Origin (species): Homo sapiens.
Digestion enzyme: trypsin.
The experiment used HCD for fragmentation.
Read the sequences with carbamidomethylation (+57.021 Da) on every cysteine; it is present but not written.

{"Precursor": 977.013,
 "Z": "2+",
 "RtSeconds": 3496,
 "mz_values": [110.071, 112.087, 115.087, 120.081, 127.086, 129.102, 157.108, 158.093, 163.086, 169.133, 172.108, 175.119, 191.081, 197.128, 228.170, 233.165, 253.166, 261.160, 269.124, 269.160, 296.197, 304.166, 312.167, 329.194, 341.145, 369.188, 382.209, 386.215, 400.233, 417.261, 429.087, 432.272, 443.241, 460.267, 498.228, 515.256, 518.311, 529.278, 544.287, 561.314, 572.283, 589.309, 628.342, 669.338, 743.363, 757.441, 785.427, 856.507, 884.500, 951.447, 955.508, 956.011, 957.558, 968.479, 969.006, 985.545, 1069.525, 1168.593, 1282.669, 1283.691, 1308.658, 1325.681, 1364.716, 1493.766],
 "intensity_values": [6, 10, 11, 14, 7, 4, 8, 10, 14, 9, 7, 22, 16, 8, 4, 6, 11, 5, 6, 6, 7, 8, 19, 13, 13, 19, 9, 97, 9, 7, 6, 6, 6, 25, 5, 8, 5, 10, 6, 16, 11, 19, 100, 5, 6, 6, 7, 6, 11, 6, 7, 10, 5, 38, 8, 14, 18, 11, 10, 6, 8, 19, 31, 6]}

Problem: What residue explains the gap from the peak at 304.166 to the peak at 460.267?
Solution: A gap of 156.101 fits arginine (R), residue mass 156.101.

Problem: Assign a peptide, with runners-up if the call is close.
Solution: (+43.01)-FLREPVVTPQDLEGPGR (0.99)

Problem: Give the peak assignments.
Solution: 112.09 Imm-R-NH3; 120.08 Imm-F; 157.11 y1-H2O; 158.09 y1-NH3; 163.09 a1; 169.13 PV-CO internal; 175.12 y1; 191.08 b1; 197.13 PV internal; 296.20 PVV internal; 304.17 b2; 312.17 y3-NH3; 329.19 y3; 341.15 PQD internal; 369.19 y4-NH3; 386.22 y4; 432.27 a3; 443.24 b3-NH3; 460.27 b3; 498.23 y5-NH3; 515.26 y5; 561.31 a4; 572.28 b4-NH3; 589.31 b4; 628.34 y6; 669.34 b5-NH3; 743.36 y7; 785.43 b6; 856.51 a7; 884.50 b7; 951.45 y9-NH3; 968.48 y9; 985.55 b8; 1069.53 y10; 1168.59 y11; 1308.66 b11-NH3; 1325.68 b11; 1364.72 y13; 1493.77 y14

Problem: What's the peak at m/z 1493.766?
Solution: m/z 1493.766 is due to y14, that is, the last 14 residues (EPVVTPQDLEGPGR), charge 1+.